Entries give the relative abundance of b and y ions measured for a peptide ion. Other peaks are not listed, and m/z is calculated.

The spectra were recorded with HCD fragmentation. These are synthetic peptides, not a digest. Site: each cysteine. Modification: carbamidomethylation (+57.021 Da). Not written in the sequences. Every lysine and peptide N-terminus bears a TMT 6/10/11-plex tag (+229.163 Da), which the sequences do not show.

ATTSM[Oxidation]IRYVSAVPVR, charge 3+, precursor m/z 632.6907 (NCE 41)
175.119   100.0 y1
274.187   2.0 y2
301.207   16.0 b1
371.240   27.0 y3
402.255   11.0 b2
470.309   6.0 y4
503.303   12.0 b3
503.781   2.0 b7^2
523.809   3.0 y9^2
541.346   11.0 y5
580.351   7.0 y10^2
585.313   1.0 b8^2
590.335   21.0 b4
628.378   31.0 y6
634.847   1.0 b9^2
678.363   4.0 b10^2
713.882   7.0 b11^2
727.446   16.0 y7
737.370   6.0 b5
763.416   2.0 b12^2
890.509   17.0 y8

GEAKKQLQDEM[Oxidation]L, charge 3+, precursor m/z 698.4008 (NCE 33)
279.137   100.0 y2
408.180   20.0 y3
416.234   80.0 b2
422.768   60.0 b4^2
601.397   40.0 b5^2
665.427   100.0 b6^2
721.969   60.0 b7^2
785.998   60.0 b8^2
839.484   20.0 y10^2
843.511   80.0 b9^2
844.529   20.0 b4
908.033   80.0 b10^2

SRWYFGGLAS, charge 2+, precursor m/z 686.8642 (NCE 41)
106.050   16.0 y1
177.087   29.0 y2
317.202   9.0 b1
473.303   23.0 b2
485.261   10.0 b5^2
513.772   27.0 b6^2
542.282   100.0 b7^2
598.824   25.0 b8^2
634.343   11.0 b9^2
659.383   6.0 b3
822.446   10.0 b4
969.514   7.0 b5
1026.536   16.0 b6
1083.557   98.0 b7
1196.641   12.0 b8

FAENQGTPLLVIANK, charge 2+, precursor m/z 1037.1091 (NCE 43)
376.276   51.0 y1
377.239   100.0 b1
448.276   67.0 b2
490.319   52.0 y2
561.356   72.0 y3
577.318   67.0 b3
674.440   47.0 y4
691.361   54.0 b4
773.508   23.0 y5
819.420   38.0 b5
876.441   49.0 b6
886.592   10.0 y6
977.489   61.0 b7
1096.729   21.0 y8
1187.626   24.0 b9
1300.710   12.0 b10
1399.778   5.0 b11

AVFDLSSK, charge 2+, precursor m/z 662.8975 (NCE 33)
301.207   33.0 b1
376.276   10.0 y1
400.276   31.0 b2
463.308   11.0 y2
547.344   10.0 b3
550.340   15.0 y3
662.371   100.0 b4
775.455   10.0 b5
778.451   11.0 y5
862.487   7.0 b6
925.519   23.0 y6
949.519   3.0 b7
1024.588   10.0 y7

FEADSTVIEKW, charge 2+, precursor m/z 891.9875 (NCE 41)
205.097   2.0 y1
377.239   43.0 b1
506.281   62.0 b2
562.355   43.0 y2
577.318   19.0 b3
691.398   33.0 y3
692.345   100.0 b4
779.377   42.0 b5
789.943   5.0 b10^2
804.482   21.0 y4
880.425   70.0 b6
903.550   9.0 y5
979.493   40.0 b7
1004.598   6.0 y6
1091.630   13.0 y7
1092.578   21.0 b8
1206.657   3.0 y8
1221.620   12.0 b9
1277.694   5.0 y9
1406.736   3.0 y10

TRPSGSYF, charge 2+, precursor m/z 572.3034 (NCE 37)
166.086   100.0 y1
329.150   64.1 y2
331.218   12.8 b1
336.206   11.5 b4^2
364.716   14.1 b5^2
408.232   75.6 b6^2
487.319   20.5 b2
489.764   66.7 b7^2
657.288   29.5 y6
671.404   2.6 b4
728.425   9.0 b5
813.389   11.5 y7
815.457   32.1 b6
978.521   11.5 b7

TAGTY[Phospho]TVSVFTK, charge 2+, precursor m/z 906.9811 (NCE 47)
331.218   100.0 b1
376.276   65.0 y1
402.255   57.0 b2
459.276   39.0 b3
477.323   40.0 y2
560.324   39.0 b4
624.392   29.0 y3
803.354   11.0 b5
810.492   13.0 y5
904.401   9.0 b6
909.561   3.0 y6
1003.470   3.0 b7
1090.502   2.0 b8

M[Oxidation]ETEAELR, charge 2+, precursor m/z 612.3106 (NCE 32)
175.119   27.0 y1
288.203   100.0 y2
377.206   4.0 b1
417.246   1.0 y3
488.283   18.0 y4
506.248   4.0 b2
607.296   2.0 b3
617.325   4.0 y5
718.373   7.0 y6
736.339   10.0 b4
807.376   6.0 b5
847.416   8.0 y7
936.418   31.0 b6
1049.502   5.0 b7

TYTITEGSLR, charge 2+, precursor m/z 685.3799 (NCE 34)
175.119   94.0 y1
288.203   7.0 y2
331.218   57.0 b1
375.235   3.0 y3
432.257   100.0 y4
494.281   26.0 b2
561.299   8.0 y5
595.329   35.0 b3
662.347   21.0 y6
708.413   43.0 b4
775.431   18.0 y7
809.461   25.0 b5
876.479   29.0 y8
938.503   36.0 b6
995.525   17.0 b7
1039.542   44.0 y9
1082.557   29.0 b8
1195.641   13.0 b9

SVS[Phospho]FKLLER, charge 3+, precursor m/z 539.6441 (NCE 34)
175.119   100.0 y1
304.162   12.0 y2
317.202   9.0 b1
416.271   7.0 b2
417.246   14.0 y3
444.297   11.0 y5^2
517.832   81.0 y6^2
530.330   14.0 y4
544.301   18.0 b5^2
600.843   18.0 b6^2
657.385   11.0 b7^2
721.907   14.0 b8^2

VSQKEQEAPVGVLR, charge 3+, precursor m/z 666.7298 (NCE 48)
175.119   100.0 y1
272.184   3.0 y5^2
288.203   12.0 y2
329.239   45.0 b1
387.271   5.0 y3
416.271   22.0 b2
444.293   17.0 y4
451.297   19.0 b4^2
515.818   27.0 b5^2
543.361   7.0 y5
544.329   17.0 b3
579.848   25.0 b6^2
640.414   27.0 y6
644.369   52.0 b7^2
679.888   25.0 b8^2
711.451   34.0 y7
728.414   3.0 b9^2
777.948   2.0 b10^2
835.475   2.0 y13^2
840.494   6.0 y8
968.552   10.0 y9
1097.595   6.0 y10

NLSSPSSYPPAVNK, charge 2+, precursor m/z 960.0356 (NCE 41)
344.213   100.0 b1
376.276   32.0 y1
457.297   51.0 b2
490.319   40.0 y2
544.329   56.0 b3
589.387   20.0 y3
596.332   1.0 y9^2
631.361   46.0 b4
660.424   9.0 y4
757.477   33.0 y5
788.433   2.0 y13^2
815.446   16.0 b6
854.530   63.0 y6
902.478   23.0 b7
1017.593   4.0 y7
1065.541   7.0 b8
1288.710   2.0 y10

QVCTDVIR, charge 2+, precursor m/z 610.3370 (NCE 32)
175.119   75.0 y1
288.203   5.0 y2
358.229   40.0 b1
387.271   85.0 y3
431.726   1.0 y7^2
457.297   17.0 b2
502.298   2.0 y4
603.346   4.0 y5
617.328   9.0 b3
718.376   5.0 b4
763.377   12.0 y6
833.402   100.0 b5
862.445   36.0 y7
932.471   50.0 b6
1045.555   24.0 b7